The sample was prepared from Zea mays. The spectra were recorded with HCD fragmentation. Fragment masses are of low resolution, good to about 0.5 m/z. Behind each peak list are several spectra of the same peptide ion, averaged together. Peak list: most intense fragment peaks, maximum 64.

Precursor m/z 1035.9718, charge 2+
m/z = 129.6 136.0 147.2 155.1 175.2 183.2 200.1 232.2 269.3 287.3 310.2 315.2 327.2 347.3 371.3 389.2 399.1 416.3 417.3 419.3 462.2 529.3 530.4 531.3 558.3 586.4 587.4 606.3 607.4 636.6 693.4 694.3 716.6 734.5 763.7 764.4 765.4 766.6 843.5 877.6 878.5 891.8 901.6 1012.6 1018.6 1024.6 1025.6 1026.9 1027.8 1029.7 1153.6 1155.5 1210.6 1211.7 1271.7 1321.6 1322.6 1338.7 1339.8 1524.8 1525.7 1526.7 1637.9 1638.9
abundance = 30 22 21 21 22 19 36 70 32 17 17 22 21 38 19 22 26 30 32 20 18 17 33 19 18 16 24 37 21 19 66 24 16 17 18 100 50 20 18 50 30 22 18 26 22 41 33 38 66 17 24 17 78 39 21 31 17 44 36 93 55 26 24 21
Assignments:
175.2 → y1
183.2 → b2-NH3
200.1 → b2
232.2 → y2
269.3 → b3-H2O
287.3 → b3
347.3 → y3
416.3 → b4-H2O
417.3 → b4-NH3
462.2 → y4
529.3 → b5-H2O
530.4 → b5-NH3
586.4 → b6-H2O
587.4 → b6-NH3
606.3 → y6
693.4 → y7
694.3 → y7 isotope
716.6 → b7-NH3
734.5 → y14++
764.4 → y8
765.4 → y8 isotope
843.5 → b8-H2O
877.6 → y9
878.5 → y9 isotope
901.6 → b9-NH3
1024.6 → y10
1025.6 → y10 isotope
1026.9 → parent-H2O++
1153.6 → y11
1210.6 → y12
1211.7 → y12 isotope
1321.6 → y13-NH3
1322.6 → y13-NH3 isotope
1338.7 → y13
1339.8 → y13 isotope
1524.8 → y15
1525.7 → y15 isotope
1637.9 → y16
1638.9 → y16 isotope
Candidates:
#1 QASFLGEQGEFIASGSDDGR: very high, 99%
PTMs: none
Intensity explained: 71%
Stretches of unproven order: Q1-A2, G15-S16